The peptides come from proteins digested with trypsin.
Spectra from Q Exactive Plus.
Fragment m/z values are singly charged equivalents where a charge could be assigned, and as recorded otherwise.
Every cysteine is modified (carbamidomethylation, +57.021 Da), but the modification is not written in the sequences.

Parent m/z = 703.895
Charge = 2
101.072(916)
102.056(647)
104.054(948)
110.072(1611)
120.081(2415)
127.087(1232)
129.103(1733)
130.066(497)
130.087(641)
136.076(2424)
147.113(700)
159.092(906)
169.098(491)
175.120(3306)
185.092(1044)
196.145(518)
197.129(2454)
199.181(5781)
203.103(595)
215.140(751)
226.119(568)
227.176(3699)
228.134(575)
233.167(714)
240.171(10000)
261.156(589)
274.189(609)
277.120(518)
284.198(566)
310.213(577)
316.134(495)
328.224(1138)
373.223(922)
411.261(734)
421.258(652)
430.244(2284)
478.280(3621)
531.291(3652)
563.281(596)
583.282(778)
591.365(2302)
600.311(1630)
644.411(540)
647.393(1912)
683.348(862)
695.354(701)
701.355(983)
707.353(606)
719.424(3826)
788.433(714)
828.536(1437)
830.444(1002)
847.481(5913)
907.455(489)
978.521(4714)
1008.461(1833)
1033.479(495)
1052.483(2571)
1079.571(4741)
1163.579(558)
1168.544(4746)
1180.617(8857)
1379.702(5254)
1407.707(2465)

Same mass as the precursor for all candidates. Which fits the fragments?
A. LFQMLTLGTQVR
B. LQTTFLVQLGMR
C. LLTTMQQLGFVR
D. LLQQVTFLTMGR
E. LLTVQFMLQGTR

Answer: C

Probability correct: 0.99
Annotated peaks: {"y(1)": 175.120, "y(2)": 274.189, "y(3)": 421.258, "y(4)": 478.280, "y(5)": 591.365, "y(6)": 719.424, "y(7)": 847.481, "y(8)": 978.521, "y(9)": 1079.571, "y(10)": 1180.617, "b(2)": 227.176, "b(3)": 328.224, "b(3)-H2O": 310.213, "b(4)-H2O": 411.261, "a(2)": 199.181, "internal TT-H2O": 185.092, "internal LT-H2O": 197.129, "internal TT": 203.103, "internal LT": 215.140, "immonium Q": 101.072, "immonium M": 104.054, "immonium F": 120.081}